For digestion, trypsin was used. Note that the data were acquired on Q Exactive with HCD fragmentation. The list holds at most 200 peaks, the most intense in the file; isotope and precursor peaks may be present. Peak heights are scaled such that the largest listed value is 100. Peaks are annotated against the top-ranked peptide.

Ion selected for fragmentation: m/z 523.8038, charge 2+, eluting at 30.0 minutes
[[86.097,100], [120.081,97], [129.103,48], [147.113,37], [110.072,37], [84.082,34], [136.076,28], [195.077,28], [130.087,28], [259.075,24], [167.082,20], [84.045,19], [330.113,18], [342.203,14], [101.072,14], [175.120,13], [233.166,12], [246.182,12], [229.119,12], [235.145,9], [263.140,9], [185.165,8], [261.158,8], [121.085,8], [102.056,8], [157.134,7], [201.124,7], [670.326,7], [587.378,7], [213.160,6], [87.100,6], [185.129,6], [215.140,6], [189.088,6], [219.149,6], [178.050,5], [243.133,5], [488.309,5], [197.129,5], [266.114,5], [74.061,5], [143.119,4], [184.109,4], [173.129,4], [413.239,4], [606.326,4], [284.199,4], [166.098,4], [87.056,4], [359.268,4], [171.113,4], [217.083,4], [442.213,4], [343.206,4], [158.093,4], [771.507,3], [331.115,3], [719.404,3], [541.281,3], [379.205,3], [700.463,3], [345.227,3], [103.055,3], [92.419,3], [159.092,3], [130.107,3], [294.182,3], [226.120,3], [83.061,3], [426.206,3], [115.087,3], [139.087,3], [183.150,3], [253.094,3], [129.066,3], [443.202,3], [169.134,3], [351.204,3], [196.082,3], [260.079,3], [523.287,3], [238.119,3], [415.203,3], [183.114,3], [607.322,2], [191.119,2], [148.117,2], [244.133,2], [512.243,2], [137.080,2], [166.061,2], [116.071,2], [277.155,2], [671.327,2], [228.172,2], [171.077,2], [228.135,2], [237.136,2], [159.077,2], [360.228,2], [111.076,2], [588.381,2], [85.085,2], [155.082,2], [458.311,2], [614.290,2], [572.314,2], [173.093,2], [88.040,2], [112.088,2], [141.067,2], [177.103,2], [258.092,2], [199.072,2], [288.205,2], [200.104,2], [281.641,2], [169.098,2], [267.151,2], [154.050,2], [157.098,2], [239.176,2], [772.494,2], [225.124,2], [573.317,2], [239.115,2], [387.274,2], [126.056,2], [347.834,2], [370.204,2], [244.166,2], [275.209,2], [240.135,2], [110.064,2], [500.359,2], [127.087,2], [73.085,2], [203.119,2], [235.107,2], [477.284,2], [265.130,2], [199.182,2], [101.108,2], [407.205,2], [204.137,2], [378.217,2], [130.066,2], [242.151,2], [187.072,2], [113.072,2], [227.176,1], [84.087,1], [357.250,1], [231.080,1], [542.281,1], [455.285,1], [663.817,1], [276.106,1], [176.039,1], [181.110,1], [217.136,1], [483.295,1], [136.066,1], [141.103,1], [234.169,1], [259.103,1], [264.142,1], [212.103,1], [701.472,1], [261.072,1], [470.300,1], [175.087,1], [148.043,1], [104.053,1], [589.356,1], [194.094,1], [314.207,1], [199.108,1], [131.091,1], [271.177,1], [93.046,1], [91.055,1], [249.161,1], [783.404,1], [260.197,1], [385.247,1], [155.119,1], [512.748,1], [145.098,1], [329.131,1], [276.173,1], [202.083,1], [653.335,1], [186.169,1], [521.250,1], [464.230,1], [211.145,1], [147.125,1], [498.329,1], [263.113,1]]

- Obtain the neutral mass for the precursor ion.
  The m/z less the proton mass (1.00728), all multiplied by 2, is 1045.593 Da.

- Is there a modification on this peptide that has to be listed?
  Yes, this peptide has oxidation on M2.

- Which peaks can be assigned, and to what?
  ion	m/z
y1	147.113
y2	246.182
y3	359.268
y4	488.309
y5	587.378
y6	700.463
y7	771.507
b2	276.106
y1-H2O	129.103
y1-NH3	130.087
y2-H2O	228.172
y4-H2O	470.300
b2-CH4SO	212.103
b2-H2O	258.092
b2-NH3	259.075
b3-H2O	329.131
b3-NH3	330.113
b4-H2O	442.213
b4-NH3	443.202
b5-H2O	541.281
b6-H2O	670.326
b7-H2O	783.404
a1	101.072
int(ALV)	284.199
int(LVE)	342.203
int(ALVE)	413.239
int(LVEL)	455.285
immonium E-H2O	84.045
immonium K-NH3	84.082
immonium L/I	86.097
immonium K	101.108
immonium E	102.056
immonium M	104.053
immonium K-NH3+i	85.085
immonium L/I+i	87.100
y1-H2O+i	130.107
y1-NH3+i	131.091
y1+i	148.117
b2-NH3+i	260.079
b3-NH3+i	331.115
int(LVE)+i	343.206
b5-H2O+i	542.281
y5+i	588.381
b6-H2O+i	671.327
y6+i	701.472

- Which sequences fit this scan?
  QM[Oxidation]ALVELVK
P(correct): 0.99

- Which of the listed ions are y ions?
  y1, y2, y3, y4, y5, y6 and y7.

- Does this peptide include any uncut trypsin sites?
  None present.